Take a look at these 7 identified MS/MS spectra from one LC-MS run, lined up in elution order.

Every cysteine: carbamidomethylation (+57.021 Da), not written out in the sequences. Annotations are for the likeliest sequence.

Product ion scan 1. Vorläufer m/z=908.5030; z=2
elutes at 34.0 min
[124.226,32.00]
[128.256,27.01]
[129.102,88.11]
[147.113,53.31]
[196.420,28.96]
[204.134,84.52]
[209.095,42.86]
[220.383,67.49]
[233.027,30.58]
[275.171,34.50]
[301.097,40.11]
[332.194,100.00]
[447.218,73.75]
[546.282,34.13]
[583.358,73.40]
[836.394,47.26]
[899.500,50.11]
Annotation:
147.113  y1 +K
204.134  y2 +G
275.171  y3 +A
332.194  y4 +G
447.218  y5 +D
546.282  y6 +V
583.358  b5
129.102  y1-H2O
899.500  prec-NH3++
Plausible peptides:
- RVVIDKENTTIVDGAGK as its M+1 isotope - probable
Matched intensity: 65%
Backbone bonds with an ion: 7 of 16
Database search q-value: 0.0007

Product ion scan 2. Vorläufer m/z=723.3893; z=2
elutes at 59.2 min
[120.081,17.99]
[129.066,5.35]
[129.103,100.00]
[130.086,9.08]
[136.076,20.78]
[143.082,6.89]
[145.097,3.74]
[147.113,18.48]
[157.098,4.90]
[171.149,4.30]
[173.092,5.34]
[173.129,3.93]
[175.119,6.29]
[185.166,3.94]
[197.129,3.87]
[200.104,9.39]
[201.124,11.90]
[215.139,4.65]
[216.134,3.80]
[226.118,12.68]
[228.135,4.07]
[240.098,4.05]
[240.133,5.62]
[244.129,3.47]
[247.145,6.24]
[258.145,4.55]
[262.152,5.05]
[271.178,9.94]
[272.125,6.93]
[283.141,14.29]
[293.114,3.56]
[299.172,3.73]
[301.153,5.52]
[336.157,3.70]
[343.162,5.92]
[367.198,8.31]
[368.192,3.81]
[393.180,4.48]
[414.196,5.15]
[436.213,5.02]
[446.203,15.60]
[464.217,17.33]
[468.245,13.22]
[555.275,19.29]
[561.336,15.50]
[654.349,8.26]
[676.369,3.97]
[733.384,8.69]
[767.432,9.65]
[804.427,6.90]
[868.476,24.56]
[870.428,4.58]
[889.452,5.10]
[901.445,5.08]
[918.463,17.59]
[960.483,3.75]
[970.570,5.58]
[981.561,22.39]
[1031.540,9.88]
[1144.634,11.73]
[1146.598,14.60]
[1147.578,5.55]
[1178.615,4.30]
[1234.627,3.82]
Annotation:
147.113  y1 +K
367.198  y3 +GY
468.245  y4 +T
555.275  y5 +S
654.349  y6 +V
767.432  y7 +L
868.476  y8 +T
981.561  y9 +I
1144.634  y10 +Y
301.153  b3 +GDK
464.217  b4 +Y
129.103  y1-H2O
130.086  y1-NH3
283.141  b3-H2O
446.203  b4-H2O
136.076  Y immonium
Plausible peptides:
- GDKYITLVSTGYK as its M+1 isotope - confident
Matched intensity: 51%
Backbone bonds with an ion: 9 of 12
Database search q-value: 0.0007

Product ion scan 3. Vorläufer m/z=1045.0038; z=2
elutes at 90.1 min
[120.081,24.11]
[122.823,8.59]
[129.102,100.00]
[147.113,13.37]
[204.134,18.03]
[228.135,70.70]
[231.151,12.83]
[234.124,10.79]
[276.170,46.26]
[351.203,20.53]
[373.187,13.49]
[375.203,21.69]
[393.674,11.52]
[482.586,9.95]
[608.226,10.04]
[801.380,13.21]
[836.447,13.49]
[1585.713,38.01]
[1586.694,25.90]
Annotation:
147.113  y1 +K
204.134  y2 +G
351.203  y3 +F
801.380  y7
1585.713  y14
228.135  b2 +IN
375.203  b3 +F
129.102  y1-H2O
276.170  internal-FK
120.081  F immonium
Plausible peptides:
- INFKPSEDELNSAYEFGK as its M+1 isotope - probable
Matched intensity: 76%
Backbone bonds with an ion: 7 of 17
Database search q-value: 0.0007

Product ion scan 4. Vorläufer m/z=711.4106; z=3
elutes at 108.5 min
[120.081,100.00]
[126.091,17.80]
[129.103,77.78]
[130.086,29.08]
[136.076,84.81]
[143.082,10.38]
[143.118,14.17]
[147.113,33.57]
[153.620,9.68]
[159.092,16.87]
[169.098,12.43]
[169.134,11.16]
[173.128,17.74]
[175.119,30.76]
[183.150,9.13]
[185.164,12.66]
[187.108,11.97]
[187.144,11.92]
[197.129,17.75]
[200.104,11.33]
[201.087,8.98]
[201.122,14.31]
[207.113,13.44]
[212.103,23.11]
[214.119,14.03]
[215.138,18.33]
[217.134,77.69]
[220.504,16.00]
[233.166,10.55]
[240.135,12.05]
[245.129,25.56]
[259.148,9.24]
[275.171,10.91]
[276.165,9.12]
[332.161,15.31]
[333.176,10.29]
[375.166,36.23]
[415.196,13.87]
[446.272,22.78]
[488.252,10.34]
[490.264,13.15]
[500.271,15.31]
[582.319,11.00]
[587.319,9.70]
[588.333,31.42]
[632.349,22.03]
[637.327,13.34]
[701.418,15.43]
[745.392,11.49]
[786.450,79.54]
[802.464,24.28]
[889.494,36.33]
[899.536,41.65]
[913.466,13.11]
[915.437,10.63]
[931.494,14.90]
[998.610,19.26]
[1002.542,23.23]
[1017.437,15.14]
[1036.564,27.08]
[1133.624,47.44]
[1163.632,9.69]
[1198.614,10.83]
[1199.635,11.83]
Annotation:
147.113  y1 +K
259.148  y4++ +QLE
588.333  y5 +A
701.418  y6 +I
802.464  y7 +T
889.494  y8 +S
1036.564  y9 +F
1133.624  y10 +P
786.450  b7
899.536  b8 +I
998.610  b9 +V
129.103  y1-H2O
130.086  y1-NH3
500.271  y4-NH3
143.118  a2
169.134  internal-VP-CO
187.144  internal-TI-CO
197.129  internal-VP
200.104  internal-AQ
212.103  internal-PN
215.138  internal-TI
217.134  internal-PF-CO
245.129  internal-PF
332.161  internal-PFS
375.166  internal-PNY
488.252  internal-PNYI
490.264  internal-NYIV
587.319  internal-PNYIV
120.081  F immonium
136.076  Y immonium
Plausible peptides:
- IGLKPNYIVPFSTIAQLEK as its M+1 isotope - confident
Matched intensity: 67%
Backbone bonds with an ion: 10 of 18
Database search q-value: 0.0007

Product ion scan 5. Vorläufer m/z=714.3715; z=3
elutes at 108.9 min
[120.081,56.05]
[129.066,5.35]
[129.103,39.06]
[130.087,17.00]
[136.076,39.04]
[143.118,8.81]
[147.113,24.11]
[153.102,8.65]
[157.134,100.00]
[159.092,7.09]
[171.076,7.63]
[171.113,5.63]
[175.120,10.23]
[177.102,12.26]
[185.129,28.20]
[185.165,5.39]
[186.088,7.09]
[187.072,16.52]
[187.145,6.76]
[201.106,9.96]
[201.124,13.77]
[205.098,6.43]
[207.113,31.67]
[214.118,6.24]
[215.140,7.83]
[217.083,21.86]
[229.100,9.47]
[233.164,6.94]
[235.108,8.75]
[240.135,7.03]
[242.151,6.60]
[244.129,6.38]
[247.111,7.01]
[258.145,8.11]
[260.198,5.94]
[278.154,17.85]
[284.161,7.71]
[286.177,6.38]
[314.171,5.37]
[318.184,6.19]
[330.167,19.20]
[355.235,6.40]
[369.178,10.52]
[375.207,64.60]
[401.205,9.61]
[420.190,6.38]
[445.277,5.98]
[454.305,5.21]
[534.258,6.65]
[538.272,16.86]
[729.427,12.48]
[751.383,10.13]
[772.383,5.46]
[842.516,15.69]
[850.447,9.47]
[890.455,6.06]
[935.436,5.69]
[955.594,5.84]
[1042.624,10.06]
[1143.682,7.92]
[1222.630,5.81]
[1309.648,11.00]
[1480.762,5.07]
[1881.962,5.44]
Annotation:
147.113  y1 +K
278.154  y2 +M
375.207  y3 +P
538.272  y4 +Y
751.383  y6 +NV
850.447  y7 +V
1309.648  y11
185.129  b2 +AI
286.177  b3 +T
401.205  b4 +D
129.103  y1-H2O
130.087  y1-NH3
157.134  a2
143.118  internal-GL-CO
171.113  internal-GL
177.102  internal-FG-CO
187.145  internal-IT-CO
201.106  internal-PM-CO
201.124  internal-LS
205.098  internal-FG
214.118  internal-VN
215.140  internal-IT
217.083  internal-TD
229.100  internal-PM
240.135  internal-GLS-H2O
244.129  internal-DK
258.145  internal-GLS
318.184  internal-LFG
330.167  internal-ITD
120.081  F immonium
136.076  Y immonium
Plausible peptides:
- AITDLFGLSEDKVNVYPMK as its M+1 isotope - confident
Matched intensity: 69%
Backbone bonds with an ion: 10 of 18
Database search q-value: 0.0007

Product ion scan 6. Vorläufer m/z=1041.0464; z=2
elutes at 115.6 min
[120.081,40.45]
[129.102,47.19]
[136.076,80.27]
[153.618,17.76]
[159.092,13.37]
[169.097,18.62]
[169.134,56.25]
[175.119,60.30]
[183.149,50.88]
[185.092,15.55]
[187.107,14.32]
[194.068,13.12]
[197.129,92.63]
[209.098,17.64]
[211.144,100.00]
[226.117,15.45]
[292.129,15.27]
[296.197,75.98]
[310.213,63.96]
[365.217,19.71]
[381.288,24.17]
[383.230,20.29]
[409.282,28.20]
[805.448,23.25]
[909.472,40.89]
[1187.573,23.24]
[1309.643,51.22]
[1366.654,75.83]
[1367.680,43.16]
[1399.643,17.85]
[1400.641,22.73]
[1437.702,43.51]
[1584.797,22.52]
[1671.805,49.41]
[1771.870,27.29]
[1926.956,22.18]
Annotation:
175.119  y1 +R
1309.643  y10
1366.654  y11 +G
1437.702  y12 +A
211.144  b2 +LP
310.213  b3 +V
183.149  a2
169.134  internal-PV-CO
197.129  internal-PV
226.117  internal-AGP
120.081  F immonium
136.076  Y immonium
Plausible peptides:
- LPVIAFAGPEQEYFLIDR as its M+3 isotope - probable
Matched intensity: 54%
Backbone bonds with an ion: 6 of 17
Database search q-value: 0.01

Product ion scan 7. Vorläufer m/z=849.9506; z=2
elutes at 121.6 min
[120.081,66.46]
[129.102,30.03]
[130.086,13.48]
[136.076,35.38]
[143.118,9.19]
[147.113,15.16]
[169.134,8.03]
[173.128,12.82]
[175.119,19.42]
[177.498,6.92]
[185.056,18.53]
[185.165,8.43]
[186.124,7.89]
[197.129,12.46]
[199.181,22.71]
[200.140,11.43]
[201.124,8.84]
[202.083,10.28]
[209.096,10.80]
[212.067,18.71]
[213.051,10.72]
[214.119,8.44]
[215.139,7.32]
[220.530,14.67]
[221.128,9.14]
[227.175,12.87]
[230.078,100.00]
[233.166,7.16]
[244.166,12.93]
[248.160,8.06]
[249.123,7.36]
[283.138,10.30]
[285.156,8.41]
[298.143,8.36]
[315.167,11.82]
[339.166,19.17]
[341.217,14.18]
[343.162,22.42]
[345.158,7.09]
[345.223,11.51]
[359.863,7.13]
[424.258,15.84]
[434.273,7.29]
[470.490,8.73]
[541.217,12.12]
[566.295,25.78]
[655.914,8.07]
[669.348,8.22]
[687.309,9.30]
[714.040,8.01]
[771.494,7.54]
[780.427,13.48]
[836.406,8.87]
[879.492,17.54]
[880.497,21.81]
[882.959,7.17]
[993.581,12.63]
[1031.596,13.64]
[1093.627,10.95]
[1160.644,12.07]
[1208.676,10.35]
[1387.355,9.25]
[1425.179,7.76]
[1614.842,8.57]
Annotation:
147.113  y1 +K
248.160  y2 +T
566.295  y5 +GNF
780.427  y7 +TI
879.492  y8 +V
1093.627  y10 +TI
230.078  b2 +DN
343.162  b3 +I
129.102  y1-H2O
130.086  y1-NH3
212.067  b2-H2O
213.051  b2-NH3
687.309  b6-H2O
202.083  a2
315.167  a3
285.156  internal-IGN
120.081  F immonium
880.497  y8 iso1
Plausible peptides:
- DNIFNTIVTIGNFTK as its M+2 isotope - confident
Matched intensity: 45%
Backbone bonds with an ion: 8 of 14
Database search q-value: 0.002

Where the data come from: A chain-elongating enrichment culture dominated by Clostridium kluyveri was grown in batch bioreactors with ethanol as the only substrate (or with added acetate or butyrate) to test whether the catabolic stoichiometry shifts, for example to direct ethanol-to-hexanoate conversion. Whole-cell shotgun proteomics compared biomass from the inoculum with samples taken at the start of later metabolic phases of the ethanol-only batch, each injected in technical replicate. The sample: organism: Clostridium kluyveri-dominated enrichment culture; material: cell pellet; medium: mineral medium. Proteins were subjected to digestion with trypsin. MS/MS on Q Exactive, fragmentation by HCD.